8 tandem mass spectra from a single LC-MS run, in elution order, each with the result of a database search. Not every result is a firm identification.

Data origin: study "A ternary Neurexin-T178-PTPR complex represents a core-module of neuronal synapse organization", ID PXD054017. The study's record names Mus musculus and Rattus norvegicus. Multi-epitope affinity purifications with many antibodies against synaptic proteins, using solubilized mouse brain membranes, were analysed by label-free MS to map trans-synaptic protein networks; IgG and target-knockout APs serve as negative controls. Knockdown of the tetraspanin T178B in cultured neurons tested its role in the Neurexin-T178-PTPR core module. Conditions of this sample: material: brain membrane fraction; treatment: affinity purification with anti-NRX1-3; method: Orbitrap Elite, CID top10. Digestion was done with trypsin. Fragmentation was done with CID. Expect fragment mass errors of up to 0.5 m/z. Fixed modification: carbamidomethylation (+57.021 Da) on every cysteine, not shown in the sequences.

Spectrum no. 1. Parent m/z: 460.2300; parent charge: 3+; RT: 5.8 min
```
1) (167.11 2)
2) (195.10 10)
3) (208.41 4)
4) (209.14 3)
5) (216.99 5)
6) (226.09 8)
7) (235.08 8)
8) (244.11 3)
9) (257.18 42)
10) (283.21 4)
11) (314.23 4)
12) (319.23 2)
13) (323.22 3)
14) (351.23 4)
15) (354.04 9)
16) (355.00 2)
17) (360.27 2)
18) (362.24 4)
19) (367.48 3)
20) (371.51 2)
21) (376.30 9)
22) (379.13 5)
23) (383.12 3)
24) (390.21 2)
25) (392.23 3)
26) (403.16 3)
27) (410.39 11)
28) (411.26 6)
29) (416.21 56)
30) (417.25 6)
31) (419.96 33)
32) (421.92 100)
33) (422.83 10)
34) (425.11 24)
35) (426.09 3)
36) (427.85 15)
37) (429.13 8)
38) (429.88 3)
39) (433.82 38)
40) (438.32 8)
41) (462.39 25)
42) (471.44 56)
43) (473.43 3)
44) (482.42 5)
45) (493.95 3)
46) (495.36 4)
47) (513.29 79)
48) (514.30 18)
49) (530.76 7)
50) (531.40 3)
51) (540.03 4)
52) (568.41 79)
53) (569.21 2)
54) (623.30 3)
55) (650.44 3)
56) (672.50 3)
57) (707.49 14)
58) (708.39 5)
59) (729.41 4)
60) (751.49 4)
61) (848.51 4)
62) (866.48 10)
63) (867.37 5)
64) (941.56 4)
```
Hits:
* DKGHPHGHPPGSR	high
Elemental formula: C58H87N23O17; Share of listed intensity explained: 75%; Protein match: Reticulon-4 receptor-like 1 (Rtn4rl1, Q8K0S5); Residues: 338-350; Protein's organism: Mus musculus
Labelled peaks: y5²⁺ 257.18, b3-H2O 283.21, y3 319.23, y7²⁺ 354.04, a4 410.39, y4 416.21, y4 isotope 417.25, y12³⁺ 421.92, b8-H2O²⁺ or b8-NH3²⁺ 425.11, b8²⁺ 433.82, b4 438.32, y9-H2O²⁺ 462.39, y9²⁺ 471.44, b9²⁺ 482.42, y5-H2O 495.36, y5 513.29, y5 isotope 514.30, y10²⁺ 540.03, y11²⁺ 568.41, y6 650.44, b6 672.50, y7 707.49, y7 isotope 708.39, b7 729.41, b8 866.48, b8 isotope 867.37, y9 941.56

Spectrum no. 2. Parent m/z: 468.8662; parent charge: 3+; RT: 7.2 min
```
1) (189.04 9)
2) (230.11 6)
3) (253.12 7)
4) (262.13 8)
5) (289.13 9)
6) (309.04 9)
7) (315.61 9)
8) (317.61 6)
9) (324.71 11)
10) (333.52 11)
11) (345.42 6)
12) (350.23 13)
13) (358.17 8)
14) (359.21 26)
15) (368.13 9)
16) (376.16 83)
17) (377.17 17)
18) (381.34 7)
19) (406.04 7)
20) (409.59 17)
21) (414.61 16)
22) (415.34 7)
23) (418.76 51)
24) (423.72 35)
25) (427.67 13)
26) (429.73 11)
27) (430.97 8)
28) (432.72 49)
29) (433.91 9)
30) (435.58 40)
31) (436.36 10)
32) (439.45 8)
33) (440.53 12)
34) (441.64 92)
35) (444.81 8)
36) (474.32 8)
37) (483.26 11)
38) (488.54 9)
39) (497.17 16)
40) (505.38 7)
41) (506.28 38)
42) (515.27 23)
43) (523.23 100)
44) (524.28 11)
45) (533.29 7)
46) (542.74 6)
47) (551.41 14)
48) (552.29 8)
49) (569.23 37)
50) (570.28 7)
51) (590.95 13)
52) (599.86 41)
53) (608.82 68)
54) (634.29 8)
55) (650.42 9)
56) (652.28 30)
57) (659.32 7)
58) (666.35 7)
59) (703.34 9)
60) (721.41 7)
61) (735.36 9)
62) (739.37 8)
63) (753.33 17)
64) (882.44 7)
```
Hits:
* STNHEPSEM(ox)SNR	high
Elemental formula: C53H85N19O24S; Share of listed intensity explained: 65%
Labelled peaks: b2 189.04, y4²⁺ 262.13, y2 289.13, b6-H2O²⁺ 324.71, b6²⁺ 333.52, y3-H2O 358.17, y3-NH3 359.21, b7-H2O²⁺ or y9³⁺ 368.13, y3 376.16, y7²⁺ 418.76, b8-H2O²⁺ 432.72, b8²⁺ 441.64, y8-H2O²⁺ 474.32, y8²⁺ 483.26, b9-H2O²⁺ or y4-NH3 506.28, b9²⁺ 515.27, y4 523.23, y4 isotope 524.28, y9-H2O²⁺ 542.74, b5 569.23, b5 isotope 570.28, y10²⁺ 608.82, y5-H2O 634.29, y11-H2O²⁺ 650.42, y5 652.28, y11²⁺ 659.32, b6 666.35, b7-H2O 735.36, y6 739.37, b7 753.33, b8 882.44

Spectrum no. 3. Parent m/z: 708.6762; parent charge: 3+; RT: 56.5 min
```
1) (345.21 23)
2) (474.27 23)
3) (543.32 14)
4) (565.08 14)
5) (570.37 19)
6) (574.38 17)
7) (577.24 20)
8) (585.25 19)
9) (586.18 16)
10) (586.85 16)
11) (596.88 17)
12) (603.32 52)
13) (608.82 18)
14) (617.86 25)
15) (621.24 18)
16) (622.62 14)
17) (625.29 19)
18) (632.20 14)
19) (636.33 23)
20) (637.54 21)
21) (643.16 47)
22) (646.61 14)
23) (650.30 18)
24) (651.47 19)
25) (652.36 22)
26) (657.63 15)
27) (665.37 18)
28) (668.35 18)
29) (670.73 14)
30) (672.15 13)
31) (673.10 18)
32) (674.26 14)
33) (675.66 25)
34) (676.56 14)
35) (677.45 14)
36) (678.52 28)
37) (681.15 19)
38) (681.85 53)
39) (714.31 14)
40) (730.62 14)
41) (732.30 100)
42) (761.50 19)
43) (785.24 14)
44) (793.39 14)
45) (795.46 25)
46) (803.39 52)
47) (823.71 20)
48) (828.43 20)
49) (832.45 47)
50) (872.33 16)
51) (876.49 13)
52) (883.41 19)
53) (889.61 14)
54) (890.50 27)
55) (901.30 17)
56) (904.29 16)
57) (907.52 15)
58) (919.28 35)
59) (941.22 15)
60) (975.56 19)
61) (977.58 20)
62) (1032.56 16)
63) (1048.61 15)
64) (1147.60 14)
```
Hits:
* ILQSQDFSLDSSAEEEGLR	high
Elemental formula: C89H142N24O36; Share of listed intensity explained: 39%
Labelled peaks: y3 345.21, y4 474.27, b5 570.37, b10²⁺ 574.38, y5-H2O 585.25, y5 603.32, b11²⁺ 617.86, b6-NH3 668.35, y6-H2O 714.31, y6 732.30, b14²⁺ 761.50, y7 803.39, b7 832.45, y8 or b16²⁺ 890.50, b17²⁺ 919.28, b18²⁺ 975.56, b9 1032.56, b10 1147.60

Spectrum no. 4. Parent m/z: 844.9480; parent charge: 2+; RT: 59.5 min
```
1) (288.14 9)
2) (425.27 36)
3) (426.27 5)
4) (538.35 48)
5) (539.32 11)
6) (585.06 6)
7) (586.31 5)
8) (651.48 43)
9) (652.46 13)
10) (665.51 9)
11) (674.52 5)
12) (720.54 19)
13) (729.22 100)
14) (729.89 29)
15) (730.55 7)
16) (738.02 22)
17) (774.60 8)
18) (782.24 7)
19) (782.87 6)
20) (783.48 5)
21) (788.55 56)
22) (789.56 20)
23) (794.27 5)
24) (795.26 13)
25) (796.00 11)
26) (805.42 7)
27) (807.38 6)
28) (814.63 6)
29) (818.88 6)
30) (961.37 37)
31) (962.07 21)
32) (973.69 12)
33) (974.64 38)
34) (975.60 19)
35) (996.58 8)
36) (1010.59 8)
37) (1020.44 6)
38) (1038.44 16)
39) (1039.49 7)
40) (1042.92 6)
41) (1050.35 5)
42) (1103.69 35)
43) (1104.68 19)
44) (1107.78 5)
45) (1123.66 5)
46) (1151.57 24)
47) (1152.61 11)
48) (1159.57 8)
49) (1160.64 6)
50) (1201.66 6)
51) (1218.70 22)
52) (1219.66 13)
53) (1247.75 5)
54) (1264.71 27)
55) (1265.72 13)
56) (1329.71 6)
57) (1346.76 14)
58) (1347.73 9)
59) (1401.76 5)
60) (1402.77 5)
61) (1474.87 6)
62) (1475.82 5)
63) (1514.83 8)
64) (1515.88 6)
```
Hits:
* TIQQDEWHLLHLR	high
Elemental formula: C76H117N23O21; Share of listed intensity explained: 73%; Protein match: Transmembrane protein 178A (Tmem178a, Q9CZ16); Residues: 162-174; Protein's organism: Mus musculus
Labelled peaks: y2 288.14, y3 425.27, y3 isotope 426.27, y4 538.35, y4 isotope 539.32, b5 586.31, y5 651.48, y5 isotope 652.46, y11-H2O²⁺ 729.22, y11²⁺ 738.02, y6 788.55, y6 isotope 789.56, y7 974.64, y7 isotope 975.60, a8 1010.59, b8-H2O 1020.44, b8 1038.44, b8 isotope 1039.49, y8 1103.69, y8 isotope 1104.68, a9 1123.66, b9 1151.57, b9 isotope 1152.61, y9-NH3 1201.66, y9 1218.70, y9 isotope 1219.66, b10-NH3 1247.75, b10 1264.71, b10 isotope 1265.72, y10-NH3 1329.71, y10 1346.76, y10 isotope 1347.73, b11 1401.76, b11 isotope 1402.77, y11 1474.87, y11 isotope 1475.82, b12 1514.83, b12 isotope 1515.88

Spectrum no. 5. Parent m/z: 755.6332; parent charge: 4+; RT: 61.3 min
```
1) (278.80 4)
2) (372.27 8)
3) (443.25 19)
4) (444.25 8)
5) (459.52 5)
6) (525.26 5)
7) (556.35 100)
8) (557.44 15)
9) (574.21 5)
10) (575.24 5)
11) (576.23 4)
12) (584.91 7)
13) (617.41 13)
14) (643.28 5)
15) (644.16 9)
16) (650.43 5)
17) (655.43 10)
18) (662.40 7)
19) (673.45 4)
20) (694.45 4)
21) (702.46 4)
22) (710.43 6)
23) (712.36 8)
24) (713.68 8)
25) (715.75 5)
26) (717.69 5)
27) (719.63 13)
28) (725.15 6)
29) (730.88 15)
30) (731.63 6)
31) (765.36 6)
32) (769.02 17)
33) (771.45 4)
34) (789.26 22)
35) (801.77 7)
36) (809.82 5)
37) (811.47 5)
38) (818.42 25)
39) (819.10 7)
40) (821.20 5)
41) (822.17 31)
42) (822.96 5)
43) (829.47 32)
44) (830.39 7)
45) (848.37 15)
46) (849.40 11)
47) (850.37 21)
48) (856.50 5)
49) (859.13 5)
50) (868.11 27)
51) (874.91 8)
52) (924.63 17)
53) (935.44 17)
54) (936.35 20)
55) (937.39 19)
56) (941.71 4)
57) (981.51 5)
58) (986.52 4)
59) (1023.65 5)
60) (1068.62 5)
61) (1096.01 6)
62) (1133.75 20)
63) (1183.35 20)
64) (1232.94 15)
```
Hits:
* SSEEALIVPPDAVAVDCKDPGDVVPVGQR	fairly high
Elemental formula: C129H211N35O46S; Share of listed intensity explained: 38%; Protein match: Integral membrane protein 2B (Itm2b, O89051); Residues: 22-50; Protein's organism: Mus musculus
Labelled peaks: y5²⁺ 278.80, y5 556.35, y5 isotope 557.44, b6 617.41, y6 655.43, b7-H2O 712.36, b15-H2O²⁺ 730.88, y14²⁺ 771.45, b8-H2O 811.47, y15²⁺ 821.20, b8 829.47, b8 isotope 830.39, y16²⁺ 856.50, y21²⁺ 1096.01, b22²⁺ 1133.75, b23²⁺ 1183.35, b24²⁺ 1232.94

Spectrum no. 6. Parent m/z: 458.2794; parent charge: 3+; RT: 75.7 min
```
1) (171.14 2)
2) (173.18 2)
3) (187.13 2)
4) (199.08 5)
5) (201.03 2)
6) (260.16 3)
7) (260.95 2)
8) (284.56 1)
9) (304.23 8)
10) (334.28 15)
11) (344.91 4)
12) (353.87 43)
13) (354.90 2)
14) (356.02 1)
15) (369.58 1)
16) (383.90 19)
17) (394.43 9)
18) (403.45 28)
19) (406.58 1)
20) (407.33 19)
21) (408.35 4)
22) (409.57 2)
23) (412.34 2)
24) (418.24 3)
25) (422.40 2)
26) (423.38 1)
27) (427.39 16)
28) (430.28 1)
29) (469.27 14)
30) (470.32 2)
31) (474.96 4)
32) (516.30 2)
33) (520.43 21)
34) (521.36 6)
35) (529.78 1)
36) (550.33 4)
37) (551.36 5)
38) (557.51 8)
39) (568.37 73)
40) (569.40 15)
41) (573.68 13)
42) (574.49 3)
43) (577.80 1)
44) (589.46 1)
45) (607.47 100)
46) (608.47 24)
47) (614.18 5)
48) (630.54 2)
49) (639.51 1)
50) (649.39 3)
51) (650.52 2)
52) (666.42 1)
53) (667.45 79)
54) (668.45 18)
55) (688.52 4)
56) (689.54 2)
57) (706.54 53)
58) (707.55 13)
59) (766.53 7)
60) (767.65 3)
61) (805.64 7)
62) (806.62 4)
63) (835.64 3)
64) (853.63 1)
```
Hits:
* SPNGLVVVSIFIK	high
Elemental formula: C65H109N15O17; Share of listed intensity explained: 90%
Labelled peaks: y5²⁺ 304.23, b7²⁺ 334.28, y6-H2O²⁺ 344.91, y6²⁺ 353.87, b8²⁺ 383.90, y7-H2O²⁺ 394.43, y7²⁺ 403.45, y3 407.33, y3 isotope 408.35, b9²⁺ 427.39, b5 469.27, b5 isotope 470.32, b10-H2O²⁺ 474.96, y4 520.43, y4 isotope 521.36, b6-H2O 550.33, b6-NH3 551.36, b11²⁺ 557.51, b6 568.37, b6 isotope 569.40, y5 607.47, y5 isotope 608.47, b7-H2O 649.39, b7 667.45, b7 isotope 668.45, y6-H2O 688.52, y6-H2O isotope 689.54, y6 706.54, y6 isotope 707.55, b8 766.53, b8 isotope 767.65, y7 805.64, y7 isotope 806.62

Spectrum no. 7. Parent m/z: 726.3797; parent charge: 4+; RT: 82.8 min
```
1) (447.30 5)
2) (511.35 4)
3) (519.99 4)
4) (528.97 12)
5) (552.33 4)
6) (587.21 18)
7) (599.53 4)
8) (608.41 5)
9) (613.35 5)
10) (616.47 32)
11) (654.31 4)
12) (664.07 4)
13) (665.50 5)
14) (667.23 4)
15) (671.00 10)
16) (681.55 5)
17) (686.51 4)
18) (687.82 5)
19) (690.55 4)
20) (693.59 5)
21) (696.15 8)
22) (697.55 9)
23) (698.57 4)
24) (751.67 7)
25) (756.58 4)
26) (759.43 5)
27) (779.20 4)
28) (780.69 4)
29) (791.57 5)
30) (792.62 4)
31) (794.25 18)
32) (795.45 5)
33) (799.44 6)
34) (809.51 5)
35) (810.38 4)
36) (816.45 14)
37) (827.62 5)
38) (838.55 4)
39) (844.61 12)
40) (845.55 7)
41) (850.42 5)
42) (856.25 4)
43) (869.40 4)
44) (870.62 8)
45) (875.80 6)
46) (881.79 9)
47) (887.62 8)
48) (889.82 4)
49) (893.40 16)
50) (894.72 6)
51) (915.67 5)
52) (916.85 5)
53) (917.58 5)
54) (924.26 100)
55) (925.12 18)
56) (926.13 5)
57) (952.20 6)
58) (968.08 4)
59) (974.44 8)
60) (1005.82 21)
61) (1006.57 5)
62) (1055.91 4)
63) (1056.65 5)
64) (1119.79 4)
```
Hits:
* QTVQVSLMLNTWPVISAFANDPDVTR	medium
* AHQNTLEVYPPFLFFLTVGGVYHPR	very low
Labelled peaks, taking the likeliest candidate: y5 587.21, b7 756.58, y7 816.45, y15²⁺ 844.61

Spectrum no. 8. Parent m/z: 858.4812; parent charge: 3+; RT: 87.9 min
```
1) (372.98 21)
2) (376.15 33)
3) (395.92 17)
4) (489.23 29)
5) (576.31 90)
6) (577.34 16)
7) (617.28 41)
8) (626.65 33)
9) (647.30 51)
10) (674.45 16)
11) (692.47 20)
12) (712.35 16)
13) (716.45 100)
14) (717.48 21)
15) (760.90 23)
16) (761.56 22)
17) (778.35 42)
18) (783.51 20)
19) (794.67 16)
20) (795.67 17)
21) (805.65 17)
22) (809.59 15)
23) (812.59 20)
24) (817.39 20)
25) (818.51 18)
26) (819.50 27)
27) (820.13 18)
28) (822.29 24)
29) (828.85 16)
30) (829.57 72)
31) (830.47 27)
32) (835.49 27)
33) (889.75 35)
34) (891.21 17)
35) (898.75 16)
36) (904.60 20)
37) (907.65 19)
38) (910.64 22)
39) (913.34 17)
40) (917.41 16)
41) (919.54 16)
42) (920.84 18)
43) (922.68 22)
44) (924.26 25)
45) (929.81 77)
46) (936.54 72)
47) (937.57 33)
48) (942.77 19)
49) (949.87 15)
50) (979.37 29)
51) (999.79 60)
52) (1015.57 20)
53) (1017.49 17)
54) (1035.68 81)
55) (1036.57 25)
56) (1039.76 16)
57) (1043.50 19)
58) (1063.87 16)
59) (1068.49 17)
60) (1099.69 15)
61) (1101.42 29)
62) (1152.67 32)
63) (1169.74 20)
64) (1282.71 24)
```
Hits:
* MLQMLVLPLIVSSLVTGMASLDNK	high
Elemental formula: C114H201N27O33S3; Share of listed intensity explained: 61%
Labelled peaks: y3 376.15, y4 489.23, y5 576.31, y5 isotope 577.34, b5 617.28, y6 647.30, b6 716.45, b6 isotope 717.48, b14-H2O²⁺ 760.90, y7 778.35, y8-H2O 817.39, b15²⁺ 819.50, b7 829.57, b7 isotope 830.47, y8 835.49, b17-H2O²⁺ 889.75, b17²⁺ 898.75, y18²⁺ 929.81, y9 936.54, y9 isotope 937.57, y19²⁺ 979.37, b19²⁺ 999.79, y10-H2O 1017.49, y20²⁺ 1035.68, b21²⁺ 1099.69, y21²⁺ 1101.42, b10 1152.67